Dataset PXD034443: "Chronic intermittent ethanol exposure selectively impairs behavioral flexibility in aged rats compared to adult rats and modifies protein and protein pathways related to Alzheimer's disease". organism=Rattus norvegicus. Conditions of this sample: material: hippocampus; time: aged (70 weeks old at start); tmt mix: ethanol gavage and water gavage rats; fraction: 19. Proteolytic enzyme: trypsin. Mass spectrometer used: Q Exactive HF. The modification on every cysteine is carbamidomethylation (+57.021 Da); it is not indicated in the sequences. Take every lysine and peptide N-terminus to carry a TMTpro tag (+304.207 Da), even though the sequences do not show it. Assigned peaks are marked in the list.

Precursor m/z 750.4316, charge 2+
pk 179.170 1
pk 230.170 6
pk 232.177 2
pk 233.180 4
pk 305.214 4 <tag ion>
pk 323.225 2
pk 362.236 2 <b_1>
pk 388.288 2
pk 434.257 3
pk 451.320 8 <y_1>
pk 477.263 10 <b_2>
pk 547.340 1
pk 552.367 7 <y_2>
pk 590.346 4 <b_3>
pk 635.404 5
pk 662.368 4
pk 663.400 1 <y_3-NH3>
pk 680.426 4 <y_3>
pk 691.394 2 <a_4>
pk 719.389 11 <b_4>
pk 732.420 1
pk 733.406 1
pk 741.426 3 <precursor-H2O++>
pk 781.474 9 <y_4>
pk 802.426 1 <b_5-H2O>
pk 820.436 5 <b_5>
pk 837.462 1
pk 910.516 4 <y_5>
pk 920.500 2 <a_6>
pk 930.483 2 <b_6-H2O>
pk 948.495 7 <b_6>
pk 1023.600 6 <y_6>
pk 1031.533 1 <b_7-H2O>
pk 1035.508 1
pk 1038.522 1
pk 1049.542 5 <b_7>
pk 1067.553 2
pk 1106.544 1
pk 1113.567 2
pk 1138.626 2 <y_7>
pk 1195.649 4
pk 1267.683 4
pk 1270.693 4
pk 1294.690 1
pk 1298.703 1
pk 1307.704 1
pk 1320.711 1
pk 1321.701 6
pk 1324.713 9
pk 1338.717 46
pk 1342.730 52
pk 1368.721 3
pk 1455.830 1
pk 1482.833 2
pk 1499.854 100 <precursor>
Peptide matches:
1) GDLETQTK | 0.99
PTMs: only the fixed ones
Chemical formula: C52[13C]14H112N12[15N]4O22
Theoretical neutral mass: 1498.8488 Da
Explained intensity: 53%
Protein match: CAP-Gly domain-containing linker protein 1 (Clip1, Q9JK25)
Location: 452-459
Taxon: Rattus norvegicus
Measured neutral mass: 1498.849 Da
Order not shown by the fragments: none